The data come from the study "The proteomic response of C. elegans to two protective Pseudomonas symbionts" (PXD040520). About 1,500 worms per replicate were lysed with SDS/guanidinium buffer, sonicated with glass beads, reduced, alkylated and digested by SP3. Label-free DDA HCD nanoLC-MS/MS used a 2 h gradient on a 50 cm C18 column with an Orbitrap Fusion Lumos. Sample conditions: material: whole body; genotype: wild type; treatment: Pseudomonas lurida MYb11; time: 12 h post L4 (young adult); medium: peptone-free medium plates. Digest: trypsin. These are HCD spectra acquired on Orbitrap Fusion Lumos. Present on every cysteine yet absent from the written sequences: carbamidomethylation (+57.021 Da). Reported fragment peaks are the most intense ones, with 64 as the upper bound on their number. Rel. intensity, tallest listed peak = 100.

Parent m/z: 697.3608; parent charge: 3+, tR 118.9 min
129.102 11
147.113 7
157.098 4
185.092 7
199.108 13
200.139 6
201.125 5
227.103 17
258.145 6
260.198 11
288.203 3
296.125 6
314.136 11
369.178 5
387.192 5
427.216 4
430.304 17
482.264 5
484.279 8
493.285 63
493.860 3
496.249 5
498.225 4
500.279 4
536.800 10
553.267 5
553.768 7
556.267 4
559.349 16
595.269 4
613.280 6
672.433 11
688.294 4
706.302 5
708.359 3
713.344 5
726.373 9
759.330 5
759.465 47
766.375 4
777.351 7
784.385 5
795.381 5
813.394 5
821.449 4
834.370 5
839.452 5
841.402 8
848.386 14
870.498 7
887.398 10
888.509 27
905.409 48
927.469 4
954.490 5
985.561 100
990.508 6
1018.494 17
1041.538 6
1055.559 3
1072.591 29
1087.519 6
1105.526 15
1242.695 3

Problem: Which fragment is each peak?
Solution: y1 +K (147.113), y2 +L (260.198), y4 +GI (430.304), y5 +E (559.349), y6 +I (672.433), y7 +S (759.465), y8 +E (888.509), y9 +P (985.561), y9 2+ (493.285), y10 +S (1072.591), y10 2+ (536.800), y12 +GL (1242.695), b2 +AK (200.139), b7 (777.351), b8 +A (848.386), b9 +G (905.409), b10 +L (1018.494), b11 +S (1105.526), b11 2+ (553.267), b15 2+ (766.375), y1-H2O (129.102), y8-H2O (870.498), y9-H2O 2+ (484.279), y10-NH3 (1055.559), b6-H2O (688.294), b8-CH4SO (784.385), b9-H2O (887.398), b10-CH4SO (954.490), b11-H2O (1087.519), internal SP-CO (157.098), internal SP (185.092), internal PE-CO (199.108), internal LS (201.125), internal PE (227.103), internal KE (258.145), internal SPE-H2O (296.125), internal SPE (314.136), internal KEE-H2O (369.178), internal KEE (387.192), internal PESIE (556.267)

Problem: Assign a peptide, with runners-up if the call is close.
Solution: AKEEM[Oxidation]TAAGLSPESIEGILK (very high, 99%)

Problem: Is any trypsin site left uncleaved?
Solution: The sequence shows 1: after K2.

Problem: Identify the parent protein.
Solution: DAF-16/FOXO Controlled, germline Tumor affecting (dct-16, Q9XX57), residues 8 to 27.

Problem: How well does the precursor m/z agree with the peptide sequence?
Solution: Error -0.3 ppm vs. calculated m/z 697.3610.